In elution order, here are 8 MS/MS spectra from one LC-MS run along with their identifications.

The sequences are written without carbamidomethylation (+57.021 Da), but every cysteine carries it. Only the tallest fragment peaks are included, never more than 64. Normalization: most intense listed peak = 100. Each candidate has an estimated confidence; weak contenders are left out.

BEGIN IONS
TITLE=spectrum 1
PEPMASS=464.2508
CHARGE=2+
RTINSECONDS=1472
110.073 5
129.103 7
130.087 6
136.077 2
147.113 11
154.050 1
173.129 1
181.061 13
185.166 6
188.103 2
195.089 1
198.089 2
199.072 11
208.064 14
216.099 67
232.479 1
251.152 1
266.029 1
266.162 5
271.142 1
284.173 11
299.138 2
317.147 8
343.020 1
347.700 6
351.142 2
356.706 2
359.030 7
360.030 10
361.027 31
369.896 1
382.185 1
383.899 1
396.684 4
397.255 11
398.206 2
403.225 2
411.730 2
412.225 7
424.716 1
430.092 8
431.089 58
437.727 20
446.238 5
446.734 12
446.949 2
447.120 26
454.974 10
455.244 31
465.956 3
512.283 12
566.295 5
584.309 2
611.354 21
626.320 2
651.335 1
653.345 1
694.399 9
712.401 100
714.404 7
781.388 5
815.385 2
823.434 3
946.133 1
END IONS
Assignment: SQTVDIHK
Probability correct: 99%
Close rivals: none found
Peak labels: 110.073: Imm-H, 129.103: y1-H2O, 130.087: y1-NH3, 147.113: y1, 188.103: a2, 198.089: b2-H2O, 199.072: b2-NH3, 216.099: b2, 251.152: internal-IH, 266.162: y2-H2O, 284.173: y2, 299.138: b3-H2O, 317.147: b3, 347.700: y6-H2O++, 356.706: y6++, 397.255: y3, 398.206: b4-H2O, 411.730: y7-H2O++, 412.225: y7-NH3++, 455.244: precursor-H2O++, 512.283: y4, 611.354: y5, 626.320: b6-H2O, 712.401: y6, 781.388: b7, 823.434: y7-NH3

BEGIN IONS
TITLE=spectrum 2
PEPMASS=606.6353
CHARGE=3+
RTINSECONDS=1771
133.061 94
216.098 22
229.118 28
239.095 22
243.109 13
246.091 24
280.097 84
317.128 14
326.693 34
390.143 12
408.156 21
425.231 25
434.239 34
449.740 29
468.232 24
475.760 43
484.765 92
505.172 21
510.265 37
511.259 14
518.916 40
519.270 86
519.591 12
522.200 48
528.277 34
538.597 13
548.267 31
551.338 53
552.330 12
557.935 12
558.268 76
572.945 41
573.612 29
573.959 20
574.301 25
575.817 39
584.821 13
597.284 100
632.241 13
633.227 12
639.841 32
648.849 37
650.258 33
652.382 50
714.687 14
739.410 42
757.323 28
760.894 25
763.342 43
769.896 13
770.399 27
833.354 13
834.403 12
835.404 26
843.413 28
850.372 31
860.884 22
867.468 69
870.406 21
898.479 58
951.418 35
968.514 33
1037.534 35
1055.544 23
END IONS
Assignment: RPPSITSQTSLQNQM(+15.99)N
Probability correct: 99%
Close rivals: none found
Peak labels: 133.061: y1, 216.098: y2-CH4SO, 243.109: internal-QN, 280.097: y2, 326.693: b6++, 390.143: y3-H2O, 408.156: y3, 425.231: b8-H2O++, 434.239: b8++, 475.760: b9-H2O++, 484.765: b9++, 505.172: y4-NH3, 519.270: b10-H2O++, 522.200: y4, 528.277: b10++, 551.338: b5, 575.817: b11-H2O++, 584.821: b11++, 633.227: y5-NH3, 639.841: b12-H2O++, 648.849: b12++, 650.258: y5, 652.382: b6, 739.410: b7, 760.894: b14-H2O++, 763.342: y6, 769.896: b14++, 833.354: y7-NH3, 834.403: b15-H2O++, 843.413: b15++, 850.372: y7, 867.468: b8, 951.418: y8, 968.514: b9, 1037.534: b10-H2O, 1055.544: b10

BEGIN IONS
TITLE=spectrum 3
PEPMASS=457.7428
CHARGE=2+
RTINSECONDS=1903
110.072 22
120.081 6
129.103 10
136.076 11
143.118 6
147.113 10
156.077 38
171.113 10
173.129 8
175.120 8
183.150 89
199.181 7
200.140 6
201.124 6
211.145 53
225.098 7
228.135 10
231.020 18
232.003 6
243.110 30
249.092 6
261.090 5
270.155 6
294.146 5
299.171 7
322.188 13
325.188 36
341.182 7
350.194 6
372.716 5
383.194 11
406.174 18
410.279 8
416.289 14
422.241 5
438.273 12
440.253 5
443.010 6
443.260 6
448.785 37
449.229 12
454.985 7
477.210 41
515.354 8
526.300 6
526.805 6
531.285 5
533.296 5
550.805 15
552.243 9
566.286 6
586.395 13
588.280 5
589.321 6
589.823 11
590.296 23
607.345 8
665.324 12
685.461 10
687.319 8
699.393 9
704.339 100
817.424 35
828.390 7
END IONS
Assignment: PLNIAYSH
Probability correct: 99%
Close rivals: none found
Peak labels: 110.072: Imm-H, 136.076: Imm-Y, 156.077: y1, 183.150: a2, 200.140: internal-LN-CO, 211.145: b2, 225.098: y2-H2O, 228.135: internal-LN, 243.110: y2, 299.171: internal-NIA, 325.188: b3, 406.174: y3, 410.279: a4, 438.273: b4, 449.229: precursor-NH3++, 477.210: y4, 590.296: y5, 687.319: y6-NH3, 704.339: y6, 817.424: y7

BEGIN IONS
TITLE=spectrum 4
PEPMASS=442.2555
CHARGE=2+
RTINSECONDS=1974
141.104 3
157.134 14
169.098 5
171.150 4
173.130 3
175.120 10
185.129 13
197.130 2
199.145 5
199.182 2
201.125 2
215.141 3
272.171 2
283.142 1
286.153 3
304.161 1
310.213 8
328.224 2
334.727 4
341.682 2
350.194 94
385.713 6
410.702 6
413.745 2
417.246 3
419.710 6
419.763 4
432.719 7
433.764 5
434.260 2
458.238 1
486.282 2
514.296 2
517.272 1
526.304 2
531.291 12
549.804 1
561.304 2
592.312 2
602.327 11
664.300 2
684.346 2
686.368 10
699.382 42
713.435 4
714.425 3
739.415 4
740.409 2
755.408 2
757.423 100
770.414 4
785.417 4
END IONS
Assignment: IAPANLER
Probability correct: 99%
Close rivals: none found
Peak labels: 141.104: internal-AP-CO, 157.134: a2, 169.098: internal-AP, 175.120: y1, 185.129: b2, 283.142: internal-PAN, 286.153: y2-H2O, 304.161: y2, 341.682: y6-NH3++, 350.194: y6++, 385.713: y7++, 417.246: y3, 531.291: y4, 602.327: y5, 699.382: y6, 770.414: y7

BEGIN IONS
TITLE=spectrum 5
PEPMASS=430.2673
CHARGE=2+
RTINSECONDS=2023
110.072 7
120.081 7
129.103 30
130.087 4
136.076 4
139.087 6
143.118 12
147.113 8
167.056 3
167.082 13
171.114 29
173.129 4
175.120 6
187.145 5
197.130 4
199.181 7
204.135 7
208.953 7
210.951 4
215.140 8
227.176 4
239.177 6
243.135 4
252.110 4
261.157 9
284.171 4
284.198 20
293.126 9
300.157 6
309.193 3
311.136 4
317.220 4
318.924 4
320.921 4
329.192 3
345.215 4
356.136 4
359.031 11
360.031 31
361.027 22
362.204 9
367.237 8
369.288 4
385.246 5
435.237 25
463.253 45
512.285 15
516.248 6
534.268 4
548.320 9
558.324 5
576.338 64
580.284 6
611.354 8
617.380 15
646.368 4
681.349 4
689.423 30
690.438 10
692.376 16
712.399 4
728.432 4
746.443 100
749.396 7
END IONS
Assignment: IGILTTNK
Probability correct: 99%
Close rivals: none found
Peak labels: 129.103: y1-H2O, 130.087: y1-NH3, 143.118: a2, 147.113: y1, 171.114: b2, 187.145: internal-LT-CO, 197.130: internal-LT-H2O, 199.181: internal-IL-CO, 215.140: internal-LT, 227.176: internal-IL, 261.157: y2, 284.198: b3, 345.215: y6++, 362.204: y3, 385.246: internal-GILT, 463.253: y4, 558.324: y5-H2O, 576.338: y5, 689.423: y6, 728.432: y7-H2O, 746.443: y7

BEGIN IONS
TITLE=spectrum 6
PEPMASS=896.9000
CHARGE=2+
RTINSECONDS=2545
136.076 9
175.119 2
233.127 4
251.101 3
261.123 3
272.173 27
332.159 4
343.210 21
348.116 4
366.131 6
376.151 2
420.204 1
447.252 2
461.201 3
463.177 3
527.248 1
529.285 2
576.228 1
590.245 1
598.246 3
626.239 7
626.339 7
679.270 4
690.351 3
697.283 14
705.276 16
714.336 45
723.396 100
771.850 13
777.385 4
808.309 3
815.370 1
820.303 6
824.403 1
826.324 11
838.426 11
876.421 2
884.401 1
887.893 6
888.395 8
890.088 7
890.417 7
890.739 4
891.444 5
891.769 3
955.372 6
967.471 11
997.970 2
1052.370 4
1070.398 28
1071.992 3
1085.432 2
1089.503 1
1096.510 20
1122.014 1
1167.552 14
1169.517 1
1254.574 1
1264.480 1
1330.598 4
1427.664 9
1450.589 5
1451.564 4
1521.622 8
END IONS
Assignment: YSDPYAEEDPPWAPR
Probability correct: 99%
Close rivals: none found
Peak labels: 136.076: Imm-Y, 175.119: y1, 233.127: internal-PY-CO, 251.101: b2, 261.123: internal-PY, 272.173: y2, 332.159: internal-PYA, 343.210: y3, 348.116: b3-H2O, 366.131: b3, 376.151: internal-DPY, 461.201: internal-PYAE, 463.177: b4, 529.285: y4, 590.245: internal-PYAEE, 626.239: b5, 626.339: y5, 679.270: b6-H2O, 697.283: b6, 705.276: internal-PYAEED, 714.336: y12++, 723.396: y6, 771.850: y13++, 808.309: b7-H2O, 815.370: y14++, 826.324: b7, 838.426: y7, 887.893: precursor-H2O++, 888.395: precursor-NH3++, 955.372: b8, 967.471: y8, 1052.370: b9-H2O, 1070.398: b9, 1096.510: y9, 1167.552: y10, 1264.480: b11, 1330.598: y11, 1427.664: y12, 1450.589: b12, 1521.622: b13

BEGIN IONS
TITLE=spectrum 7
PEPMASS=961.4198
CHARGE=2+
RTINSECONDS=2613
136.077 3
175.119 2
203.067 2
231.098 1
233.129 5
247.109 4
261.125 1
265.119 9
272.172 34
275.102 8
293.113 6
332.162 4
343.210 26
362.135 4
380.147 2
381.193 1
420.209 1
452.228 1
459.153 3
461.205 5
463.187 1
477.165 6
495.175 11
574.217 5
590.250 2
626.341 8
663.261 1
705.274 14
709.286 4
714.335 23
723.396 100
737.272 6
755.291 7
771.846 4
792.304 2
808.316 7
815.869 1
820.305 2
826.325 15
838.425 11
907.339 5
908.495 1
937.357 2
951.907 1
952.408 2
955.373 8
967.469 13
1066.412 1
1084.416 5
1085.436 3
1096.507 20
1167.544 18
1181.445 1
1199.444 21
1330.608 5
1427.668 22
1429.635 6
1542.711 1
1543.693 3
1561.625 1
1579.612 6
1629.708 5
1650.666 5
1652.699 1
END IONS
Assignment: EYSDPYAEEDPPWAPR
Probability correct: 99%
Close rivals: none found
Peak labels: 136.077: Imm-Y, 175.119: y1, 203.067: internal-SD, 233.129: internal-PY-CO, 261.125: internal-PY, 265.119: a2, 272.172: y2, 275.102: b2-H2O, 293.113: b2, 332.162: internal-PYA, 343.210: y3, 362.135: b3-H2O, 380.147: b3, 381.193: internal-PPW, 452.228: internal-PPWA, 461.205: internal-PYAE, 463.187: internal-YSDP, 477.165: b4-H2O, 495.175: b4, 574.217: b5-H2O, 590.250: internal-PYAEE, 626.341: y5, 705.274: internal-PYAEED, 714.335: y12++, 723.396: y6, 737.272: b6-H2O, 755.291: b6, 771.846: y13++, 808.316: b7-H2O, 826.325: b7, 838.425: y7, 937.357: b8-H2O, 952.408: precursor-H2O++, 955.373: b8, 967.469: y8, 1066.412: b9-H2O, 1084.416: b9, 1096.507: y9, 1167.544: y10, 1181.445: b10-H2O, 1199.444: b10, 1330.608: y11, 1427.668: y12, 1542.711: y13, 1561.625: b13-H2O, 1579.612: b13, 1629.708: y14, 1650.666: b14

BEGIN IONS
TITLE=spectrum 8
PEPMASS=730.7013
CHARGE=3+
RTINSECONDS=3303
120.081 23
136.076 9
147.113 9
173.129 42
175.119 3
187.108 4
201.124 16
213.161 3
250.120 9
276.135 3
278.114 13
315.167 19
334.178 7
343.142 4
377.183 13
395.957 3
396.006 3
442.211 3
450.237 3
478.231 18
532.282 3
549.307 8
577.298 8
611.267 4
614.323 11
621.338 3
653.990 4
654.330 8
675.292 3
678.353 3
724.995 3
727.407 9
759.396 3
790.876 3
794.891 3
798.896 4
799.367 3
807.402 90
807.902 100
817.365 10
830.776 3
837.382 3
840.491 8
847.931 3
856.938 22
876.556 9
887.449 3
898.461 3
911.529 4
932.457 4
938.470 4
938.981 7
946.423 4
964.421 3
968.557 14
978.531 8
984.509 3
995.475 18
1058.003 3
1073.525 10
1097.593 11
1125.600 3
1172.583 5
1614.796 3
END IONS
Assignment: SINYVPNMVVWEHTFTPR
Probability correct: 99%
Close rivals: none found
Peak labels: 120.081: Imm-F, 136.076: Imm-Y, 173.129: a2, 175.119: y1, 201.124: b2, 250.120: internal-NY-CO, 278.114: internal-NY, 315.167: b3, 343.142: internal-PNM, 377.183: internal-NYV, 442.211: internal-VPNM, 450.237: a4, 478.231: b4, 549.307: a5, 577.298: b5, 621.338: y5, 798.896: y13-NH3++, 807.402: y13++, 807.902: y13++ iso1, 847.931: y14-H2O++, 856.938: y14++, 887.449: y7, 938.470: y15++, 995.475: y16++, 1073.525: y8, 1172.583: y9

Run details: Organism: Homo sapiens. The experiment used HCD for fragmentation.